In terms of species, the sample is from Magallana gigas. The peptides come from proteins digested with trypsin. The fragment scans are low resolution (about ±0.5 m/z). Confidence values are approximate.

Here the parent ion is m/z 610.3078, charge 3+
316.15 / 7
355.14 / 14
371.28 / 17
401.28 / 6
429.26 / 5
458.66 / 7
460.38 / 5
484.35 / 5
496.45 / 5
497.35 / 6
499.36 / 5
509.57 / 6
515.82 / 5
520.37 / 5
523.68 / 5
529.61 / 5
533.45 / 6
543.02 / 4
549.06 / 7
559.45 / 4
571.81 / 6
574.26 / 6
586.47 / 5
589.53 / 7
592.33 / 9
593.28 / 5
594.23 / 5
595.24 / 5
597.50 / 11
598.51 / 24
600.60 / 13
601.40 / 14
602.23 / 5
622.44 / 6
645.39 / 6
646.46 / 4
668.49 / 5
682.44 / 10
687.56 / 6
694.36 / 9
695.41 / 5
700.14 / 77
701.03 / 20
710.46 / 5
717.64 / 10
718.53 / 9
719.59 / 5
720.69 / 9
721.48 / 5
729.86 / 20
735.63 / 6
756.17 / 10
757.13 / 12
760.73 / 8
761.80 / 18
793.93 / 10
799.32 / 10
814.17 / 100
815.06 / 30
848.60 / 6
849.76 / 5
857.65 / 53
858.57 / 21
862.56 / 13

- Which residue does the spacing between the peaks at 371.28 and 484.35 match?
  Difference 113.07, in line with leucine or isoleucine (L/I) (residue mass 113.08).

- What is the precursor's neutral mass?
  Subtract 1.00728 from the m/z and multiply the result by 3: 1827.902 Da.

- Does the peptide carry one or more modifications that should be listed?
  Yes. On the peptide: carbamidomethylation on C6.

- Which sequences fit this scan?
  - ELPSLC(+57.02)VTDSENIPVR | 99%

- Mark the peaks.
  y7 = 814.17, b6 = 700.14, y7 iso1 = 815.06, y5 = 598.51, b13²⁺ = 729.86, b6 iso1 = 701.03, y3 = 371.28, b7 = 799.32, y14²⁺ = 793.93, y11²⁺ = 645.39, y9²⁺ = 515.82, y4 = 484.35

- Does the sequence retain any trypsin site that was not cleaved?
  It has none.